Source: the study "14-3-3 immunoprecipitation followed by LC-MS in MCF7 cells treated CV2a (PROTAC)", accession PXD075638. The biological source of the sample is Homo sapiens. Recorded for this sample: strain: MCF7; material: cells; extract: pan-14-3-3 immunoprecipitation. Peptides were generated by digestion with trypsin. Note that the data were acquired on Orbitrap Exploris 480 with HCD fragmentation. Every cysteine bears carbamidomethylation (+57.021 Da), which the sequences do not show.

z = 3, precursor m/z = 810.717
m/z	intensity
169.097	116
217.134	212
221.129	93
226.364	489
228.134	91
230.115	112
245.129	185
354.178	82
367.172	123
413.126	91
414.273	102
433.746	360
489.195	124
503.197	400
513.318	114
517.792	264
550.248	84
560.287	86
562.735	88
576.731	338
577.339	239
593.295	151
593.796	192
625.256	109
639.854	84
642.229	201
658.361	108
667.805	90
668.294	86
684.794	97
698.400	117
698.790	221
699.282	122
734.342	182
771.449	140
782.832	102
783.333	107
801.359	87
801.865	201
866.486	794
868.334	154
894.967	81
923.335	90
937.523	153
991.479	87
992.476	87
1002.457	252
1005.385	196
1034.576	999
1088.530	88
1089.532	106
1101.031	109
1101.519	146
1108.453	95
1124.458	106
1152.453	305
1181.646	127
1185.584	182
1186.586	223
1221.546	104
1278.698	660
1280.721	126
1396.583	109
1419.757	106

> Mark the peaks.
{"y4": 513.318, "y6": 698.400, "y8": 866.486, "y8++": 433.746, "y9": 937.523, "y10": 1034.576, "y10++": 517.792, "y11": 1181.646, "y12": 1278.698, "y12++": 639.854, "y16++": 894.967, "y19++": 1101.031, "b2": 230.115, "b3": 367.172, "b5": 642.229, "b7": 868.334, "b8": 1005.385, "b8++": 503.197, "b9": 1152.453, "b9++": 576.731, "b10++": 625.256, "b11": 1396.583, "b11++": 698.790, "b13++": 782.832, "a9": 1124.458, "int PA": 169.097, "int FP-CO": 217.134, "int FP": 245.129, "int APAN": 354.178, "int HCD": 413.126, "b13++ isotope": 783.333}

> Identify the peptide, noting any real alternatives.
TQHCDPEHFPFPAPANAPLQR, 99%

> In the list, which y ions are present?
y4, y6, y8, y9, y10, y11, y12, y16 and y19.

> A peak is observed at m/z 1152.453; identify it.
m/z 1152.453 = b9; the first 9 residues (TQHCDPEHF), charge 1+.

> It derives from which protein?
Serine/threonine-protein kinase A-Raf (ARAF, P10398), residues 189 to 209.

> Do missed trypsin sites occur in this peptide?
There are none.